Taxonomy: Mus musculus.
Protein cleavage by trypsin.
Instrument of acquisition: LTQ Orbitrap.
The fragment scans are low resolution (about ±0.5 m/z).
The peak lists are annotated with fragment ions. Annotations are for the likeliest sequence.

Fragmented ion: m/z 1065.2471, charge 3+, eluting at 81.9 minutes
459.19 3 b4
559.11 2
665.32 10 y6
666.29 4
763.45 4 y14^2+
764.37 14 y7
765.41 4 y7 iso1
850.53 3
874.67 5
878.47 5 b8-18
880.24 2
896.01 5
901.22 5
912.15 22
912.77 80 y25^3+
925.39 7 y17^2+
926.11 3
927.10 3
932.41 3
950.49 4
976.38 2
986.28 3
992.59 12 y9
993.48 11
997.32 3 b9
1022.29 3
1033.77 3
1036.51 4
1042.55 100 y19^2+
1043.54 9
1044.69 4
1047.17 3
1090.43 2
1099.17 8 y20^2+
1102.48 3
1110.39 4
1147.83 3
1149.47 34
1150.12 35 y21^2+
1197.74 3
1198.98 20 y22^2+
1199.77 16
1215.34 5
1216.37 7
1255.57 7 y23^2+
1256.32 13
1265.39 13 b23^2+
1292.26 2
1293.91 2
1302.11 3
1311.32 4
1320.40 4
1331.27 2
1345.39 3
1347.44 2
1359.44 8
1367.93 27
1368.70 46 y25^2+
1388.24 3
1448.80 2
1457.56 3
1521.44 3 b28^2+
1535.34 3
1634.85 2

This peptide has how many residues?
Residues: 29.

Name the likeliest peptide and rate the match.
TDELPQLVTLPHPNLHGPEILDVPSTVQK(+6)
How sure: 0.99

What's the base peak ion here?
m/z 1042.55: y19^2+, the last 19 residues (PHPNLHGPEILDVPSTVQK), charge 2+.

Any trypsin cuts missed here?
Missed cleavages: none.

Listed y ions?
y6, y7, y9, y14, y17, y19, y20, y21, y22, y23 and y25.